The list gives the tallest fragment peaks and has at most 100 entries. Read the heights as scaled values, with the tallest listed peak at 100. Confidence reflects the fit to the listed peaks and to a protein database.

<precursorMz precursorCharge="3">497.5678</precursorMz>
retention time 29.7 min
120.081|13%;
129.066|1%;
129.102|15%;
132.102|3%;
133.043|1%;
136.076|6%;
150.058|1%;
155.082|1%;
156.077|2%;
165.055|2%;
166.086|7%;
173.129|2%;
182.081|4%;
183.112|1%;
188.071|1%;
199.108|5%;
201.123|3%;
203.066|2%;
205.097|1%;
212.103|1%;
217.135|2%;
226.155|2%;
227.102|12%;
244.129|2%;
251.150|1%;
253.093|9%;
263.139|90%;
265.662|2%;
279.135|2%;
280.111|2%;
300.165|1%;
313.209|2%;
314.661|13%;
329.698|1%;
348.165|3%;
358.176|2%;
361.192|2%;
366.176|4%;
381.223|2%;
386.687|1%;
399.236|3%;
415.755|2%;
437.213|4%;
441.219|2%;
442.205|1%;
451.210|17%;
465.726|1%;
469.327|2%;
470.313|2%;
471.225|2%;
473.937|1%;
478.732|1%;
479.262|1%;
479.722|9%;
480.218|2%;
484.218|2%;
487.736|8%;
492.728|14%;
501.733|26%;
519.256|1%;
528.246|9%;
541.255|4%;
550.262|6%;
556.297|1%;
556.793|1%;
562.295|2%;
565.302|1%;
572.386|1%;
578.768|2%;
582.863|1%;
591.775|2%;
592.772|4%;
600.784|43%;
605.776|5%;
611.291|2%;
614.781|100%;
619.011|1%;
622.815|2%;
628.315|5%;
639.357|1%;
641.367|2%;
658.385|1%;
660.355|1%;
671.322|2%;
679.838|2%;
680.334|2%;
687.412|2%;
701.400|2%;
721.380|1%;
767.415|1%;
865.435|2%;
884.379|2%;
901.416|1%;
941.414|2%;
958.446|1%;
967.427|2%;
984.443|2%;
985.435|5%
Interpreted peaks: 166.086 (y1 +F), 263.139 (y2 +P), 313.209 (b2 +RR), 628.315 (b5 +EAD), 314.661 (b5^2+), 386.687 (b7^2+ +GS), 901.416 (b8 +E), 451.210 (b8^2+), 501.733 (b9^2+ +T), 550.262 (b10^2+ +P), 614.781 (b11^2+ +E), 471.225 (y4-H2O), 611.291 (b5-NH3), 884.379 (b8-NH3), 442.205 (b8-H2O^2+), 984.443 (b9-H2O), 985.435 (b9-NH3), 492.728 (b9-H2O^2+), 541.255 (b10-H2O^2+), 605.776 (b11-H2O^2+), 199.108 (internal-TP), 227.102 (internal-PE), 120.081 (imm. F)
Assignment: RREADGSETPEPF
Confidence: very strong
Modifications: none | Theoretical neutral mass: 1489.6797 Da | Mass error: +1.2 ppm | Cleavages seen: 8 of 12 | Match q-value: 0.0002 | Order not fixed by the main ion series: E3-D5, G6-S7

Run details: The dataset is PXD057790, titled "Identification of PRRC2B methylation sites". Material from Homo sapiens was analysed. Sample conditions: strain: HEK 293T; extract: chymotrypsin digest. Digestion: chymotrypsin. MS/MS on Q Exactive, fragmentation by HCD.